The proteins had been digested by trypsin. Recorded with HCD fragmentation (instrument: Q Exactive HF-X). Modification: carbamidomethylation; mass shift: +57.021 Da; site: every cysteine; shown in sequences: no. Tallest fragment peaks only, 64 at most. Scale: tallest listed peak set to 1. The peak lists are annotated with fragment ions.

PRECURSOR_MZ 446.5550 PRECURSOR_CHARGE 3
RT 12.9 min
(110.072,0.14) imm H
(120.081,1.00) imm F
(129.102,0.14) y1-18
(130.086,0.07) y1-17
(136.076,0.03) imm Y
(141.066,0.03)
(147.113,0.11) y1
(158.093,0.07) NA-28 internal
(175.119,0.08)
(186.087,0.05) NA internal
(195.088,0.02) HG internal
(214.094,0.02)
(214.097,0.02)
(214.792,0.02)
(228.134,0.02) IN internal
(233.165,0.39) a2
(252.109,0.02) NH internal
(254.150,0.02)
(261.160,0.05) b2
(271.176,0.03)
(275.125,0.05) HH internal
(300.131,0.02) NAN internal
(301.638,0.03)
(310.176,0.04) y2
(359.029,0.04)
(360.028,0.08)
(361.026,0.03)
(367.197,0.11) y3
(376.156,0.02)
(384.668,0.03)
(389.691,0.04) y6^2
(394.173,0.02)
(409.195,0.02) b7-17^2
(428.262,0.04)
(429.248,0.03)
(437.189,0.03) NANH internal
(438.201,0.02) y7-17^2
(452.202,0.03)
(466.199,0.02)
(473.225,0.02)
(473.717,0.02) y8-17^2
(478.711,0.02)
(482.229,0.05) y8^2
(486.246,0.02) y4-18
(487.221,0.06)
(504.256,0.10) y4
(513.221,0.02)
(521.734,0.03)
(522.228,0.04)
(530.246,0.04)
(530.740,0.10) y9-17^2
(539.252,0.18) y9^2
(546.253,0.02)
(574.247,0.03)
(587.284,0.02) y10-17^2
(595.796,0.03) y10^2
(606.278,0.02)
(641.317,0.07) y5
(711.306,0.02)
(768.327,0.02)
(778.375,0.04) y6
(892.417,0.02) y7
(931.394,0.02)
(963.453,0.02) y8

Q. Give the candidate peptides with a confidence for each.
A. FINANHHHGYK [0.99]

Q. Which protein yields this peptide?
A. Alpha-2-HS-glycoprotein L homeolog precursor (MGC116429, Q4KLF4), residues 43 to 53 (not unique: other genes encoding it, 2).